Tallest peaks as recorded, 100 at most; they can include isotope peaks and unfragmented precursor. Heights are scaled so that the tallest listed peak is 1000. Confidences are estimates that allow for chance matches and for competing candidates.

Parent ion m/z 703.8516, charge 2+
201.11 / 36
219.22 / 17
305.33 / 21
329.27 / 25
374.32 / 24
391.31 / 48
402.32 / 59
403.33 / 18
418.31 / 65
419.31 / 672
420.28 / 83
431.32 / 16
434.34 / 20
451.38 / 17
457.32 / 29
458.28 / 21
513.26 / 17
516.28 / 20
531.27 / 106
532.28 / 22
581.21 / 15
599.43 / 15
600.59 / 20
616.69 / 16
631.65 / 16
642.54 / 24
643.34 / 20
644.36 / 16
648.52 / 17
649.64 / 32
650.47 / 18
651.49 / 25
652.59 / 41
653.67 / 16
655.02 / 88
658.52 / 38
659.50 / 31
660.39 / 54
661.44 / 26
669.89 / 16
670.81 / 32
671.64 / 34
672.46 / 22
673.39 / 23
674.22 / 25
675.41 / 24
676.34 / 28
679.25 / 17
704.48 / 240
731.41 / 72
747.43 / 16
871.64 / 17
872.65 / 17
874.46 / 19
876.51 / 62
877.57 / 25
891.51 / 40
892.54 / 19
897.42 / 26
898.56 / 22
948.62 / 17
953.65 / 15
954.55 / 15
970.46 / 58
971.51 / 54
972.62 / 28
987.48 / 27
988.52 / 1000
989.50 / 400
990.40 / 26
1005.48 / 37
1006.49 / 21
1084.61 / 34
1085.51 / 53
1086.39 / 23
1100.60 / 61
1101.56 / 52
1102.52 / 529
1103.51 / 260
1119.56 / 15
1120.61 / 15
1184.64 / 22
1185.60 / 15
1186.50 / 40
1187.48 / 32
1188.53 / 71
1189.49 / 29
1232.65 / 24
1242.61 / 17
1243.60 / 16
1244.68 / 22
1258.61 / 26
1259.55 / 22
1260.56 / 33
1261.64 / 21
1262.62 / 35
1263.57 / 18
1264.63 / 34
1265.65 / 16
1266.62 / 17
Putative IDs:
#1 (+304.21)-NPC(+57.02)AEENLR (99%)
Mods: an iTRAQ 8-plex tag on the N-terminus and carbamidomethylation on C3; Formula: C50[13C]7H95N18[15N]O20S; Monoisotopic mass: 1405.6927 Da; Error: -2.9 ppm; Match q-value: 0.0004; From protein: F-box only protein 6 (Fbxo6, Q923V4); Stretches of unproven order: N7-L8
Marked peaks: [(391.31, "a1"), (402.32, "y3"), (403.33, "y3 M+1"), (419.31, "b1"), (420.28, "b1 M+1"), (531.27, "y4"), (532.28, "y4 M+1"), (658.52, "b3-H2O"), (660.39, "y5"), (661.44, "y5 M+1"), (676.34, "b3"), (731.41, "y6"), (876.51, "b5"), (877.57, "b5 M+1"), (891.51, "y7"), (892.54, "y7 M+1"), (970.46, "y8-H2O"), (987.48, "b6-H2O"), (988.52, "y8"), (989.50, "y8 M+1"), (1005.48, "b6"), (1006.49, "b6 M+1"), (1102.52, "b7-NH3"), (1103.51, "b7-NH3 M+1"), (1232.65, "b8")]

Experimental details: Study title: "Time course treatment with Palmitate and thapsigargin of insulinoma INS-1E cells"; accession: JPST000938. Species sampled: Rattus rattus. Sample details: material: INS-1E insulinoma cells; strain: INS-1E. The sample was digested using trypsin. MS2 spectra: CID, acquired on LTQ Orbitrap Velos. Fragment m/z values are accurate only to about 0.5.